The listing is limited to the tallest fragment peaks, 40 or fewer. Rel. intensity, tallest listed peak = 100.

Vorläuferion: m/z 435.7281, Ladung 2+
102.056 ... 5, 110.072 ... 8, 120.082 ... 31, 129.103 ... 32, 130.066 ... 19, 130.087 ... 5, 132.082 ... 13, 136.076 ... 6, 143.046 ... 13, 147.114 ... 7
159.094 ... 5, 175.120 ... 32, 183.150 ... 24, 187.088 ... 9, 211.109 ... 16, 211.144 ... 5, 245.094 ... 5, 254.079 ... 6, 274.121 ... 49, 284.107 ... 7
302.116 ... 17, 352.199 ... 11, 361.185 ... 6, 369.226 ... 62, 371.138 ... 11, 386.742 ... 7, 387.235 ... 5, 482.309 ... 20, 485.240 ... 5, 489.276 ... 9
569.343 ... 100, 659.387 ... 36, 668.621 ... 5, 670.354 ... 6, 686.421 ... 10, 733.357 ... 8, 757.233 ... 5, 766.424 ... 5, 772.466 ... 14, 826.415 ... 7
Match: DWSLPPR [strong, 95%]
Modifications: none; Calculated mass: 869.4396 Da; Precursor error: +2.4 ppm; Share of listed intensity explained: 53%; From protein: nitrate reductase (quinone) (DEACI_1355, A0A8S0WF62); Taxon: Acididesulfobacillus acetoxydans; Order taken from the database: D1-W2
Fragment ions: 175.120 -> y1; 369.226 -> y3; 482.309 -> y4; 569.343 -> y5; 302.116 -> b2; 352.199 -> y3-NH3; 284.107 -> b2-H2O; 371.138 -> b3-H2O; 274.121 -> a2; 183.150 -> internal-LP-CO; 211.144 -> internal-LP; 159.094 -> immonium W

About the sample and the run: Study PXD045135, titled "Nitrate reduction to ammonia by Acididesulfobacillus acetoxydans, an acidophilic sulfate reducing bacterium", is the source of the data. Origin (species): Acididesulfobacillus acetoxydans. Experimental condition: strain: DSM 29876; material: cells; medium: anoxic basal medium with glycerol and yeast extract; time: mid-exponential phase; treatment: nitrate as electron acceptor (20 mM nitrate). The digest was prepared with trypsin. Instrument: Orbitrap Exploris 480 (fragmentation by HCD).